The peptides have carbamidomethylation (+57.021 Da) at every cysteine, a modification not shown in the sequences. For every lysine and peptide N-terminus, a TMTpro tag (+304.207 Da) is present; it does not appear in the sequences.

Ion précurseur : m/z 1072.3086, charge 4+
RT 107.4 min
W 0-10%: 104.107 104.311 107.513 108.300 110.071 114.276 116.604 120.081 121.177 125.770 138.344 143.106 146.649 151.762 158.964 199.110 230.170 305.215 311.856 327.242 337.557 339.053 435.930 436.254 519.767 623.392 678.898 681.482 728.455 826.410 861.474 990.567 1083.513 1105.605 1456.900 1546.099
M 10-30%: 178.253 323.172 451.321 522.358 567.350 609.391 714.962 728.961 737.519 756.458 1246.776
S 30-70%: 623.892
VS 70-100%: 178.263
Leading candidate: KPQNGIPLPPQIFNEEQYCGDFDSFFSAK - 0.90
Molecular formula: C178[13C]21H296N40[15N]6O56S | Share of listed intensity explained: 49% | Order not fixed by the main ion series: P2-G5, P7-L8, P9-D23, S24-F25
Identified fragments: 120.081 (F immonium) | 305.215 (intact tag) | 323.172 (internal-PPQ) | 436.254 (internal-LPPQ) | 451.321 (y1) | 522.358 (y2) | 567.350 (b5^2) | 609.391 (y3) | 623.892 (b6^2) | 728.961 (b8^2) | 737.519 (b1) | 756.458 (y4) | 990.567 (y6) | 1246.776 (b6)

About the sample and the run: Origin (species): Mus musculus. The digestion used trypsin. Precursors were fragmented using HCD; instrument: Orbitrap Fusion Lumos.